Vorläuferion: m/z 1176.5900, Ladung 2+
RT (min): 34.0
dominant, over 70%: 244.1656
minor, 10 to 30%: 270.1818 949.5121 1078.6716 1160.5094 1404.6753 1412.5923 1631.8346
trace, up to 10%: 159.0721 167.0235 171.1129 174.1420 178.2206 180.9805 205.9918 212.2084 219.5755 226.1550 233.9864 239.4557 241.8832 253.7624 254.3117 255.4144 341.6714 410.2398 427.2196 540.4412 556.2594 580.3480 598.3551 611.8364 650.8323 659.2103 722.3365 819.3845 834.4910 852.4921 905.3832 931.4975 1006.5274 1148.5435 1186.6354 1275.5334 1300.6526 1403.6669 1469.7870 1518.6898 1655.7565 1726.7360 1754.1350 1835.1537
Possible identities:
1. AVVLGSAVHN(deam)GPTPTIDEAYDPK	0.90
Molecular formula: C104H162N26O36
Calculated monoisotopic mass: 2351.1645 Da
Precursor error: +0.4 ppm
Organism: Flavobacterium johnsoniae
Observed mass: 2351.165 Da
Order not fixed by the main ion series: A1-V2, L4-A7, P12-T13, P14-D17, E18-D21, P22-K23
What each peak is: y2 = 244.1656, y6 = 722.3365, y10 = 1148.5435, y13 = 1403.6669, y14 = 1518.6898, y15 = 1655.7565, b2 = 171.1129, b3 = 270.1818, b7 = 598.3551, b9 = 834.4910, b10 = 949.5121, b11 = 1006.5274, y2-H2O = 226.1550, y15-H2O(2+) = 819.3845, b7-H2O = 580.3480, b10-H2O = 931.4975, b13-H2O = 1186.6354, internal PTID = 427.2196, internal PTIDE = 556.2594, y13+i = 1404.6753

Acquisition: The biological material was derived from Flavobacterium johnsoniae UW101. Conditions of this sample: strain: UW101; extract: SDS-PAGE gel bands, trypsin digest. Proteolysis: trypsin. Which instrument? Orbitrap Fusion Lumos.